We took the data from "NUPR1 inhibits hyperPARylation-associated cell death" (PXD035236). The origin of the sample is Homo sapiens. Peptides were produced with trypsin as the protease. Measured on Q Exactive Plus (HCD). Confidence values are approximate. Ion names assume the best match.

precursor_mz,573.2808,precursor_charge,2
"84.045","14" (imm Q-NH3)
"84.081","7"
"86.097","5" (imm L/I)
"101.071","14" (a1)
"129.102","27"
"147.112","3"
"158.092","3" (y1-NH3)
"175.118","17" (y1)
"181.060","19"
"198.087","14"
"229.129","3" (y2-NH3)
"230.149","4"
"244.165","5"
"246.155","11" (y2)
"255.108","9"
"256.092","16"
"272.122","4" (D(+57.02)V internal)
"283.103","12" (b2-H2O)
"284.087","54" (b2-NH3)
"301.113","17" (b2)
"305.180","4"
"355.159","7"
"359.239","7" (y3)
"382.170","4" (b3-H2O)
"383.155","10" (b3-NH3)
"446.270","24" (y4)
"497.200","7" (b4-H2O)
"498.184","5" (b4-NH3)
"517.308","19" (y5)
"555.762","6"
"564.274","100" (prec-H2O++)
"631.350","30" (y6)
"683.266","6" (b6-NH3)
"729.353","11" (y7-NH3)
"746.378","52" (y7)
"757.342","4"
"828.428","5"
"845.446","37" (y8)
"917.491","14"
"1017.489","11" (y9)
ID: QD(+57.02)VDNASLAR (confidence 0.90)
Modified residues: carbamidomethylation on D2
Chemical formula: C45H76N16O19
Calculated monoisotopic mass: 1144.5473 Da
Precursor error: -0.2 ppm
Explained intensity: 77%
Cleavages seen: 9 of 9
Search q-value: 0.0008
Measured neutral mass: 1144.547 Da
Residues the ladder does not order: none